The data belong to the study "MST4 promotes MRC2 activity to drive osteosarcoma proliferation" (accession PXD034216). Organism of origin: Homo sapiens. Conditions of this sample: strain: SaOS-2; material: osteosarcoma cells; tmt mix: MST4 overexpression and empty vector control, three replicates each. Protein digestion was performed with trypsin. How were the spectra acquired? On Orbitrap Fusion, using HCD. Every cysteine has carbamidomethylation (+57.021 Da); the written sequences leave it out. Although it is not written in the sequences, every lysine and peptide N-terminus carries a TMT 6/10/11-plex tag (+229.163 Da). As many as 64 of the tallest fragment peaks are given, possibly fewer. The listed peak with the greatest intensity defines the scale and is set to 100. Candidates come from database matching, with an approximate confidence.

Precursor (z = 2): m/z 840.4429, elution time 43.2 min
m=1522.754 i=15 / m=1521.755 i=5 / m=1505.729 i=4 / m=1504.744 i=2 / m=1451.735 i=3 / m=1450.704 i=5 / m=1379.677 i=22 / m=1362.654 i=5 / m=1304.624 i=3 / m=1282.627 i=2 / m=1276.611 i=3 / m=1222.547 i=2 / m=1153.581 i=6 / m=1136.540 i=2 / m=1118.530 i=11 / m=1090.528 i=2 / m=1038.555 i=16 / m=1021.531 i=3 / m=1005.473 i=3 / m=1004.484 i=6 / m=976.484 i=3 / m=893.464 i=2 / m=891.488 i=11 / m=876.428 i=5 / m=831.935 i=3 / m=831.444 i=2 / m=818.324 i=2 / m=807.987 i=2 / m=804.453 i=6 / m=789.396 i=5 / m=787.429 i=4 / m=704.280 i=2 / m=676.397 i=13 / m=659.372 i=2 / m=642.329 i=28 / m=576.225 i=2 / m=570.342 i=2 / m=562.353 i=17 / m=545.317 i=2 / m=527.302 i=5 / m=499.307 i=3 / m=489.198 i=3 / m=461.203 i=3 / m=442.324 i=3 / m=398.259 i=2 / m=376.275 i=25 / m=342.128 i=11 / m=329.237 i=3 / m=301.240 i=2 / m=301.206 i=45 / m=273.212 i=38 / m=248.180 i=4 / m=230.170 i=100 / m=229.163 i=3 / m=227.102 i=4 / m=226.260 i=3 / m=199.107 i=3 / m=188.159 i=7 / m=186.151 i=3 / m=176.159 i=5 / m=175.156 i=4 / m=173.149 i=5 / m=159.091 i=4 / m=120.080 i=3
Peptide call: APEDFSQNWK (firm, 99%)
Mods: only the fixed ones
Calculated mass: 1678.8721 Da
Mass error: -0.5 ppm
Matched intensity: 79%
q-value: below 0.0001
Protein: RNA exonuclease 4 (REXO4, Q9GZR2)
Position in protein: 62-71
Species: Homo sapiens
Precursor neutral mass: 1678.871 Da
Order taken from the database: none
Assigned peaks: 376.28 [y(1)]; 562.35 [y(2)]; 676.40 [y(3)]; 804.45 [y(4)]; 891.49 [y(5)]; 1038.56 [y(6)]; 1153.58 [y(7)]; 1282.63 [y(8)]; 1379.68 [y(9)]; 301.21 [b(1)]; 398.26 [b(2)]; 527.30 [b(3)]; 642.33 [b(4)]; 789.40 [b(5)]; 876.43 [b(6)]; 1004.48 [b(7)]; 1118.53 [b(8)]; 659.37 [y(3)-NH3]; 787.43 [y(4)-NH3]; 1021.53 [y(6)-NH3]; 1362.65 [y(9)-NH3]; 273.21 [a(1)]; 499.31 [a(3)]; 1090.53 [a(8)]; 831.94 [parent-NH3 2+]; 199.11 [int PE-CO]; 227.10 [int PE]; 342.13 [int PED]; 489.20 [int PEDF]; 576.23 [int PEDFS]; 120.08 [Imm-F]; 159.09 [Imm-W]; 230.17 [whole tag]